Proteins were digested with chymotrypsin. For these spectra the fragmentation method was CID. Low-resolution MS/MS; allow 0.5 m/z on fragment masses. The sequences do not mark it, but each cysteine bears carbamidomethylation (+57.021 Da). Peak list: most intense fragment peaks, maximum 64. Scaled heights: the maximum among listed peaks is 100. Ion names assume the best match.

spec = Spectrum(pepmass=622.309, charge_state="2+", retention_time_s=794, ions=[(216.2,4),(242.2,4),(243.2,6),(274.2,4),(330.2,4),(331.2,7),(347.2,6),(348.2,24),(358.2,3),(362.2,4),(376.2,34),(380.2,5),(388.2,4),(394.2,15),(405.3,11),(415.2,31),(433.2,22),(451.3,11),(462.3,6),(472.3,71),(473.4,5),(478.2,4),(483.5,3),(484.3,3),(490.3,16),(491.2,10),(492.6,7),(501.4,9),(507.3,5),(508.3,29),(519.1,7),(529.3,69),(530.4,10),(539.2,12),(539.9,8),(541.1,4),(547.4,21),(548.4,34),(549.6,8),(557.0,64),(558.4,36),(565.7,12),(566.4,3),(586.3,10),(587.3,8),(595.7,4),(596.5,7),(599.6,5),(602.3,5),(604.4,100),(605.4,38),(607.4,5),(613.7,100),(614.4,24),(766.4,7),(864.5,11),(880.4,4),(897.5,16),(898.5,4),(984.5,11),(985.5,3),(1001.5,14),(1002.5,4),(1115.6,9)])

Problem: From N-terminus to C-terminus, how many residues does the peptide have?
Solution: Its length is 10 residues.

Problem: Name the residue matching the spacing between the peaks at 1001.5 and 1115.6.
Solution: With a residue mass of 114.0, asparagine (N) matches the gap of 114.1.

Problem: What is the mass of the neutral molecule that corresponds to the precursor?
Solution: Mass (neutral) 1242.603 Da, computed as (m/z − 1.00728) × 2.

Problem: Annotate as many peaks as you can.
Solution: 347.2 -> y3, 478.2 -> y4, 607.4 -> y5, 864.5 -> y7, 1001.5 -> y8, 501.4 -> y8++, 1115.6 -> y9, 558.4 -> y9++, 380.2 -> b3, 508.3 -> b4, 766.4 -> b6, 897.5 -> b7, 984.5 -> b8, 557.0 -> b9++, 242.2 -> y2-H2O, 330.2 -> y3-NH3, 362.2 -> b3-H2O, 490.3 -> b4-H2O, 880.4 -> b7-NH3, 613.7 -> p-H2O++, 898.5 -> b7 iso1, 985.5 -> b8 iso1, 1002.5 -> y8 iso1

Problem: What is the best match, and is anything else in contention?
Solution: KNHKEEMSQL
P(correct): 0.99
Also possible: none found

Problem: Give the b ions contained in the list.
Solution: b3, b4, b6, b7, b8 and b9.

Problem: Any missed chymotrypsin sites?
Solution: No site was missed.

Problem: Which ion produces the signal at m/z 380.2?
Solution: The m/z 380.2 peak is b3, meaning the first 3 residues (KNH), charge 1+.

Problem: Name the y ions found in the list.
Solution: y3, y4, y5, y7, y8 and y9.